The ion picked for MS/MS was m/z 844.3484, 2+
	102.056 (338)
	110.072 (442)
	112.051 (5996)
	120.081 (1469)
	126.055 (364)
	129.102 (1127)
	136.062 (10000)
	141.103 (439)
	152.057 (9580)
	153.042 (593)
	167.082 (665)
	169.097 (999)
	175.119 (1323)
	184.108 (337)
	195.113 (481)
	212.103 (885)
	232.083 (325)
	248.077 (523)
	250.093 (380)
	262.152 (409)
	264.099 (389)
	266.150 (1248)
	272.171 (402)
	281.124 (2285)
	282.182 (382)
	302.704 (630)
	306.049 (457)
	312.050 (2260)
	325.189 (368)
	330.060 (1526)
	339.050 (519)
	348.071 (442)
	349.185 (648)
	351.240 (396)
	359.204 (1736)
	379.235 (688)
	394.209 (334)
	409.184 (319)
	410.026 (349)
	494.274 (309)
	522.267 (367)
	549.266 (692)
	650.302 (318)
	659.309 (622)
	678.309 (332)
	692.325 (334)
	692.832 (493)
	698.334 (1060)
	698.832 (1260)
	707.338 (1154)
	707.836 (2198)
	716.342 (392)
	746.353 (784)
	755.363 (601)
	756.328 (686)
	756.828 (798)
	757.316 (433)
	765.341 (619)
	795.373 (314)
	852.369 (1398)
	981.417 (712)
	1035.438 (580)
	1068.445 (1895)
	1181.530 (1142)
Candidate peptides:
#1 AGS[Phospho]PNLSESSEAESSR, 90%
Calculated mass: 1686.6734 Da | Mass error: +5.2 ppm | Backbone bonds with an ion: 10 of 15 | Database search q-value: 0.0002 | Organism: Neurospora crassa | Measured neutral mass: 1686.682 Da
Identified fragments:
	102.056 (338) "immonium E"
	110.072 (442) "unassigned"
	112.051 (5996) "unassigned"
	120.081 (1469) "unassigned"
	126.055 (364) "unassigned"
	129.102 (1127) "unassigned"
	136.062 (10000) "unassigned"
	141.103 (439) "unassigned"
	152.057 (9580) "unassigned"
	153.042 (593) "unassigned"
	167.082 (665) "unassigned"
	169.097 (999) "unassigned"
	175.119 (1323) "y1"
	184.108 (337) "unassigned"
	195.113 (481) "unassigned"
	212.103 (885) "unassigned"
	232.083 (325) "unassigned"
	248.077 (523) "unassigned"
	250.093 (380) "unassigned"
	262.152 (409) "y2"
	264.099 (389) "unassigned"
	266.150 (1248) "unassigned"
	272.171 (402) "unassigned"
	281.124 (2285) "unassigned"
	282.182 (382) "unassigned"
	302.704 (630) "unassigned"
	306.049 (457) "unassigned"
	312.050 (2260) "unassigned"
	325.189 (368) "unassigned"
	330.060 (1526) "unassigned"
	339.050 (519) "unassigned"
	348.071 (442) "unassigned"
	349.185 (648) "y3"
	351.240 (396) "unassigned"
	359.204 (1736) "unassigned"
	379.235 (688) "unassigned"
	394.209 (334) "unassigned"
	409.184 (319) "b5-H3PO4"
	410.026 (349) "unassigned"
	494.274 (309) "unassigned"
	522.267 (367) "b6-H3PO4"
	549.266 (692) "y5"
	650.302 (318) "unassigned"
	659.309 (622) "unassigned"
	678.309 (332) "y6"
	692.325 (334) "unassigned"
	692.832 (493) "unassigned"
	698.334 (1060) "unassigned"
	698.832 (1260) "unassigned"
	707.338 (1154) "unassigned"
	707.836 (2198) "unassigned"
	716.342 (392) "unassigned"
	746.353 (784) "unassigned"
	755.363 (601) "unassigned"
	756.328 (686) "unassigned"
	756.828 (798) "unassigned"
	757.316 (433) "unassigned"
	765.341 (619) "y7"
	795.373 (314) "unassigned"
	852.369 (1398) "y8"
	981.417 (712) "y9"
	1035.438 (580) "unassigned"
	1068.445 (1895) "y10"
	1181.530 (1142) "y11"

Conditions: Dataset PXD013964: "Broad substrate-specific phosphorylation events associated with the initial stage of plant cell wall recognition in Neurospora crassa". The material is from Neurospora crassa. Sample details: strain: FGSC 2489; genotype: wild type; medium: Vogel's salts, pre-grown on 2% sucrose; treatment: D-glucose; dose: 2 mM; time: 2 minute; extract: IMAC phosphopeptide enrichment. Protease for the digest: trypsin. The measurements were made on Q Exactive.